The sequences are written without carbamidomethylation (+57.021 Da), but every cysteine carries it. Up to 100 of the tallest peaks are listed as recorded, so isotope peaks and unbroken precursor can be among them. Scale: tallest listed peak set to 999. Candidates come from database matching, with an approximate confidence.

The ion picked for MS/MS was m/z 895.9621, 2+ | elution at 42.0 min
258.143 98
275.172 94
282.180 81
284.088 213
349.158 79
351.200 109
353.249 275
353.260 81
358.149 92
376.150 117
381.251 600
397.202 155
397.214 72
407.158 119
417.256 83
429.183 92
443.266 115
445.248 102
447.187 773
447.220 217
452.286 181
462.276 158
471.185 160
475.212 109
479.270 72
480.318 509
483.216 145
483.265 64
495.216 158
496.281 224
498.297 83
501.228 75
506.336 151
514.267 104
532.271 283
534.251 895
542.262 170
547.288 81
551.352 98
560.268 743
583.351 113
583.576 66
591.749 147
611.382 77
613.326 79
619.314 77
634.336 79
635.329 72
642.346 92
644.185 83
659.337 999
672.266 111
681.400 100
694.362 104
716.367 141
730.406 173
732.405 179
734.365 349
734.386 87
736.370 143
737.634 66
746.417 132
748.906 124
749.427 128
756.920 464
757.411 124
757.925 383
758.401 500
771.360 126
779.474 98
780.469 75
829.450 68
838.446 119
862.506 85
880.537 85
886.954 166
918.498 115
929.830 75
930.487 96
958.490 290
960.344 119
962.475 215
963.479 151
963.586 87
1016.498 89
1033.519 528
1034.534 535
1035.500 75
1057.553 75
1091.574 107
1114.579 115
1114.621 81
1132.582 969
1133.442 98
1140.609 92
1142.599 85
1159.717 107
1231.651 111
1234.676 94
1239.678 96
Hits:
1. DYPALVVAEVTVSGDQK (confident)
PTMs: none | Formula: C79H127N19O28 | Error: -0.1 ppm | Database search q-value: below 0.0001 | Source protein: SOUL domain heme-binding protein (CCNA_02632, A0A0H3C9K4) | Position in protein: 44-60 | Residues the ladder does not order: T11-V12, G14-D15, Q16-K17
Explained peaks:
  659.337 b6
  1132.582 y11
  534.251 y5
  447.187 b4
  560.268 b5
  381.251 internal PALV
  1033.519 y10
  480.318 internal PALVV
  758.401 b7
  756.920 y15^2
  734.365 y7
  958.490 b9
  447.220 y4
  962.475 y9
  542.262 b5-H2O
  886.954 precursor-H2O^2
  963.479 y9 iso1
  716.367 y7-H2O
  838.446 y16^2
  376.150 b3
  1114.579 y11-H2O
  1231.651 y12
  258.143 y2-NH3
  551.352 internal PALVVA
  930.487 a9
  1239.678 b12-H2O
  275.172 y2
  429.183 b4-H2O
  1140.609 b11-H2O
  1016.498 y10-NH3
  282.180 internal PAL
  1057.553 b10
  829.450 b8

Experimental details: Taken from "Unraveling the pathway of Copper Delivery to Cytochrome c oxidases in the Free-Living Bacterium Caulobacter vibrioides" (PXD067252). The sample originates from Caulobacter vibrioides NA1000. Experimental condition: strain: NA1000; material: whole cells. Enzyme: trypsin. The instrument in this experiment was timsTOF Pro.